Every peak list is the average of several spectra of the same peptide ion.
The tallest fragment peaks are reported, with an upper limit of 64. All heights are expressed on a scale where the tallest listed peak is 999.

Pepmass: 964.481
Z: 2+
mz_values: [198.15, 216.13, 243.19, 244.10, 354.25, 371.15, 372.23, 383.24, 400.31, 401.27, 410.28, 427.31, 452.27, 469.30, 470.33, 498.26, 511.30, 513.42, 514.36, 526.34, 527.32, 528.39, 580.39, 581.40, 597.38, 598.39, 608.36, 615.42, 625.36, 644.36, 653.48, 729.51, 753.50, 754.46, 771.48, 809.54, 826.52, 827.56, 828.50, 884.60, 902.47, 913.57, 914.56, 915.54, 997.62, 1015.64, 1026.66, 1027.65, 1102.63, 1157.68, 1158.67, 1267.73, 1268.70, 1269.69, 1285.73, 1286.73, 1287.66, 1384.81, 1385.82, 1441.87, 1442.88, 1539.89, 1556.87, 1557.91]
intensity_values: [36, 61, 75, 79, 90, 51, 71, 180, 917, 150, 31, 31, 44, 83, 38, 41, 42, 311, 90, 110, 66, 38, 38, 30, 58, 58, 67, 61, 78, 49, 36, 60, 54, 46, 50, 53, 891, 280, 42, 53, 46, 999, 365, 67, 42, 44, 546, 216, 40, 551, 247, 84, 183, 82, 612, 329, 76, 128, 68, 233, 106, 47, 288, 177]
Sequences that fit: {"VGSQN(+0.98)GVQMLSPSEIPQR": "98%"}
Monoisotopic mass: 1926.9469 Da | Protein: 4-hydroxy-7-methoxy-3-oxo-3,4-dihydro-2H-1,4-benzoxazin-2-yl glucoside beta-D-glucosidase 1, chloroplastic (GLU1, P49235) | Location: 58-75 | Species: Zea mays | Residues the ladder does not order: V1-S3, S13-E14, P16-R18
Ion assignments:
- y3, 400.31
- y4, 513.42
- y6, 729.51
- y7, 826.52
- y8, 913.57
- y9, 1026.66
- y10, 1157.68
- y11, 1285.73
- y12, 1384.81
- y13, 1441.87
- y14, 1556.87
- b3, 244.10
- b4, 372.23
- b8, 771.48
- b9, 902.47
- b10, 1015.64
- b11, 1102.63
- y3-NH3, 383.24
- y7-NH3, 809.54
- y11-H2O, 1267.73
- y14-NH3, 1539.89
- b4-H2O, 354.25
- b5-H2O, 469.30
- b6-H2O, 526.34
- b7-H2O, 625.36
- b8-H2O, 753.50
- b9-H2O, 884.60
- b10-H2O, 997.62
- a3, 216.13
- a7, 615.42
- b13-H2O or y11-NH3, 1268.70
- y3 isotope, 401.27
- y4 isotope, 514.36
- y7 isotope, 827.56
- y8 isotope, 914.56
- y9 isotope, 1027.65
- y10 isotope, 1158.67
- y12 isotope, 1385.82
- y13 isotope, 1442.88
- y14 isotope, 1557.91

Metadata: The sample material stems from Zea mays. The method of fragmentation was HCD. MS2 resolution: low (0.5 m/z tolerance).